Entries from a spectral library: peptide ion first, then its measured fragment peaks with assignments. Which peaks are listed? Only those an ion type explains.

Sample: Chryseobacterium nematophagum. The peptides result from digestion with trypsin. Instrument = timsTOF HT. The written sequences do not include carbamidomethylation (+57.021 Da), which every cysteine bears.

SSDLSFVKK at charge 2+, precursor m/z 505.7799
261.174	4	y4++
272.090	9	b3-H2O
275.210	9	y2
290.097	19	b3
361.236	8	y6++
374.278	16	y3
375.190	4	a4
403.177	4	b4
418.750	9	y7++
419.252	9	y7++ iso1
490.217	6	b5
521.349	6	y4
590.358	7	y5-H2O
608.374	100	y5
619.278	5	b6-H2O
721.461	40	y6
736.357	4	b7
818.479	5	y7-H2O
836.494	42	y7
864.449	3	b8
905.515	13	y8-H2O
923.522	43	y8
Est. probability: 99%

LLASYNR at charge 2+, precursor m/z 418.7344
272.134	1	y2-NH3
353.186	1	y6-H2O++
435.199	2	y3-NH3
452.222	3	y3
539.257	17	y4
592.285	7	y5-H2O
593.265	3	y5-NH3
610.295	100	y5
723.379	28	y6
Est. probability: 99%